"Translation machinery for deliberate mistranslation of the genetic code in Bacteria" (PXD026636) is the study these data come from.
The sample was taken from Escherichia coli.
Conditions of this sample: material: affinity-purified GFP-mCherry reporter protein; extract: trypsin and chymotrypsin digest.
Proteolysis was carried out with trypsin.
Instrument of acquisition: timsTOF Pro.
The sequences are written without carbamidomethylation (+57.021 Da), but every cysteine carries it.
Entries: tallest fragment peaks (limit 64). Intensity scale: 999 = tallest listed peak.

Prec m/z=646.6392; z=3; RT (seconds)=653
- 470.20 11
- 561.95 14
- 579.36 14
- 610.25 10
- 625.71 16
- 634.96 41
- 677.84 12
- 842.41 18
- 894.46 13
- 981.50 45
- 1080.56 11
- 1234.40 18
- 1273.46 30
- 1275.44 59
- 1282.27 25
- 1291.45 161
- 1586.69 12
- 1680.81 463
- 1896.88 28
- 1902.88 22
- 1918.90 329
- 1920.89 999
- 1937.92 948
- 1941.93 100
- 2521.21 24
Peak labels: 579.36 -> y4, 894.46 -> y7, 981.50 -> y8, 1080.56 -> y9, 677.84 -> y11 2+, 1680.81 -> y14, 470.20 -> b8-H2O 2+
Best candidate: QEPDNHHVSAEDLYKR [90%]
Modified residues: none
Molecular formula: C82H124N26O29
Calculated mass: 1936.9028 Da
Matched intensity: 17%
Bonds covered: 6 of 15
Protein: Ferric uptake regulation protein (fur, P0A9B1)
Location: 27-42
Taxon: Escherichia coli
Cleavage: one end was not made by the enzyme
Order taken from the database: Q1-E2, P3-N5, A10-D12, L13-R16